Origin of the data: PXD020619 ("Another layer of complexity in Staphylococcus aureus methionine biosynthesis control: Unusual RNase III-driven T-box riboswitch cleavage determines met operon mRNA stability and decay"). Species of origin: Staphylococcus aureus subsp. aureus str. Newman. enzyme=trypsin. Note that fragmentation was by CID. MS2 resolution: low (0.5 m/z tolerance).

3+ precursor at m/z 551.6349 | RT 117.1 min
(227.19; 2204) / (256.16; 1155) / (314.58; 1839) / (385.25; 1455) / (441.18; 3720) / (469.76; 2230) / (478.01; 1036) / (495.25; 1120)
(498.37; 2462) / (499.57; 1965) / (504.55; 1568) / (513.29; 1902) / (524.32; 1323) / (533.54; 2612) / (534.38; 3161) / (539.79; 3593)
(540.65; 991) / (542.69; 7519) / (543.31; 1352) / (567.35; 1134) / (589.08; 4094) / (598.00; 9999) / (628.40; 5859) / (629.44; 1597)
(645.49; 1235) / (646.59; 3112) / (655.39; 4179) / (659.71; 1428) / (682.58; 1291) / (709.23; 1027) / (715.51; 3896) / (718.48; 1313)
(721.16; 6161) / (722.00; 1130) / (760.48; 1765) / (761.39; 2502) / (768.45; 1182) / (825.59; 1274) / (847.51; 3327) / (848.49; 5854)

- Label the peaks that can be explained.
  y(2) 256.16
b(4)-18 441.18
b(9)^2 469.76
b(10)-18^2 504.55
b(10)^2 or y(4)-18 513.29
y(11)^2 598.00
y(5) 628.40
y(5) 13C 629.44
b(6) or y(12)^2 655.39
y(6) 715.51
b(7) 768.45
b(8) 825.59

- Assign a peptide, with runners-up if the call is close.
  ETIDPVIGLSPFQAR[Label:13C(6)15N(4)]
ID confidence: firm

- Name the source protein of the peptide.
  Succinate--CoA ligase [ADP-forming] subunit beta (sucC, A6QGE5), residues 147 to 161.

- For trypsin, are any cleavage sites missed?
  No missed cleavages.